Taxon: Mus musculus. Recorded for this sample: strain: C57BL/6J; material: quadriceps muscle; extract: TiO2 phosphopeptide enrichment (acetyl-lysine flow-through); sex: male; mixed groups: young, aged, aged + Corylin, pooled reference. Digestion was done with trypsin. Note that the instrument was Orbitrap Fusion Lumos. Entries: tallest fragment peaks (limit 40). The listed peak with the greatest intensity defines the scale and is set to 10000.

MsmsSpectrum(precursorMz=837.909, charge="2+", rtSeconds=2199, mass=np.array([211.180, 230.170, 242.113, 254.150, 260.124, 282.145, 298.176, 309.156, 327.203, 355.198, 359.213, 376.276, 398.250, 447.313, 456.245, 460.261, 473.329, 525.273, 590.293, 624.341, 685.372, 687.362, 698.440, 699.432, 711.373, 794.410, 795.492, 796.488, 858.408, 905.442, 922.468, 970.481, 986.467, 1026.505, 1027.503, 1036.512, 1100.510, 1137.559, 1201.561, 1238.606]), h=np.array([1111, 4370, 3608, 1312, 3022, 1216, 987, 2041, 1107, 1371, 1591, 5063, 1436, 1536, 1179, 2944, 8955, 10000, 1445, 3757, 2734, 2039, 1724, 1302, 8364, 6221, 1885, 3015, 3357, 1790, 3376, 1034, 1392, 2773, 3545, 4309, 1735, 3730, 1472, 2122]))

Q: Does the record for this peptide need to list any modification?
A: Yes, this peptide carries oxidation on M9, methylthio (MMTS) blocking on C12 and a TMT 6/10/11-plex tag on K13.

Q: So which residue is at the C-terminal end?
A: K = lysine.

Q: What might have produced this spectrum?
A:
  TGTLTTNQM[Oxidation]SVC[Methylthio]K[TMT6plex] [confident, 99%]

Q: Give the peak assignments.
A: 376.28 (y1), 525.27 (y2), 624.34 (y3), 711.37 (y4), 858.41 (y5), 986.47 (y6), 1100.51 (y7), 1201.56 (y8), 260.12 (b3), 794.41 (y5-CH4SO), 922.47 (y6-CH4SO), 1036.51 (y7-CH4SO), 1137.56 (y8-CH4SO), 1238.61 (y9-CH4SO), 242.11 (b3-H2O), 355.20 (b4-H2O), 456.25 (b5-H2O), 230.17 (tag ion)

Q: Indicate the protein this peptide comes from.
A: Sarcoplasmic/endoplasmic reticulum calcium ATPase 1 (Atp2a1, Q8R429), residues 353 to 365.

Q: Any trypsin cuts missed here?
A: No site was missed.

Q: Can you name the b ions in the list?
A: b3.